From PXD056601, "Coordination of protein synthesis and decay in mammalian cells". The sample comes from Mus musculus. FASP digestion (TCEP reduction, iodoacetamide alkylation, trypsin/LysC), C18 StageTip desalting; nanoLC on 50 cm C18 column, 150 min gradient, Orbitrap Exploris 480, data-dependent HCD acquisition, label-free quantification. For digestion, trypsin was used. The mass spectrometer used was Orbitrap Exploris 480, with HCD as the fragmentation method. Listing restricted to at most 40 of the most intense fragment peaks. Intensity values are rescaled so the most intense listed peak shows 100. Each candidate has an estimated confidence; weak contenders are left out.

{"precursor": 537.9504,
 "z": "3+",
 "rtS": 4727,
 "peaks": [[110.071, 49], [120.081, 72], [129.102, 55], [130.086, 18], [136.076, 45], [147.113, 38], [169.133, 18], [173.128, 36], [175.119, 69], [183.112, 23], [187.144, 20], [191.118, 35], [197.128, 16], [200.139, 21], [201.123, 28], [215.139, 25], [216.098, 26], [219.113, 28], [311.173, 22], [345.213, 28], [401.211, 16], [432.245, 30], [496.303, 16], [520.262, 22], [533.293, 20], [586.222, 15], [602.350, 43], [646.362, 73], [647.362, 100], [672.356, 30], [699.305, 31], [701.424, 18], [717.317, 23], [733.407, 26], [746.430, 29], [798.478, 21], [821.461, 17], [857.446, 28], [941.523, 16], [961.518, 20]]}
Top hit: ESYHSLPPVGISPTK 0.99
Elemental formula: C73H114N18O23
Bond coverage: 7 of 14
Protein match: Epidermal growth factor receptor substrate 15 (Eps15, H3BK65)
Residues: 234-248
Taxon: Mus musculus
Observed mass: 1610.829 Da
Residues the ladder does not order: E1-L6, G10-I11, P13-T14
Peak assignments: y(1) +K at 147.113 | y(3) +PT at 345.213 | y(4) +S at 432.245 | y(6) +GI at 602.350 | y(7) +V at 701.424 | y(8) +P at 798.478 | b(6) at 717.317 | y(1)-H2O at 129.102 | y(1)-NH3 at 130.086 | b(5)-H2O at 586.222 | b(6)-H2O at 699.305 | immonium H at 110.071 | immonium Y at 136.076